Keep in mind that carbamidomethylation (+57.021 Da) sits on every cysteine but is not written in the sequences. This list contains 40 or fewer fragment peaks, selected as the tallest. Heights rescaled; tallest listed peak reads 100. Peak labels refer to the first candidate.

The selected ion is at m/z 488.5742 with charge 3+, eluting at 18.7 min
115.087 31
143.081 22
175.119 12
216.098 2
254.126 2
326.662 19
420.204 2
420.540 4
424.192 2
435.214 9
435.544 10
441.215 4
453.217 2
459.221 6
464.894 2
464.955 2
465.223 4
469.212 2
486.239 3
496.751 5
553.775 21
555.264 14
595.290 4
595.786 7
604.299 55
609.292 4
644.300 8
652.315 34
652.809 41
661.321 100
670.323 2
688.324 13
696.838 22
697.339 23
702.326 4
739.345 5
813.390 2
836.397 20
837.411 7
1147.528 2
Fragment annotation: 175.119 y1 +R, 441.215 y3 +HE, 555.264 y5 +GG, 652.315 y6 +P, 326.662 y6(2+), 739.345 y7 +S, 836.397 y8 +P, 496.751 y9(2+) +R, 553.775 y10(2+) +N, 604.299 y11(2+) +T, 661.321 y12(2+) +N, 696.838 y13(2+) +A, 464.894 y13(3+), 143.081 b2 +AA, 424.192 y3-NH3, 595.290 y11-H2O(2+), 595.786 y11-NH3(2+), 652.809 y12-NH3(2+), 688.324 y13-NH3(2+), 115.087 a2, 216.098 int(NT), 486.239 int(NTNR), 697.339 y13(2+)+i
Potential peptides:
1) AANTNRPSPGGHER | near certain, 99%
Formula: C58H94N24O21
Monoisotopic mass: 1462.7025 Da
Error: -1.2 ppm
Cleavages seen: 11 of 13
Protein: Nuclear protein 1 (NUPR1, O60356)
Position in protein: 51-64
Precursor neutral mass: 1462.701 Da
Residues the ladder does not order: H12-E13

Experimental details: The sample derives from Homo sapiens. Fragment ions were generated by HCD.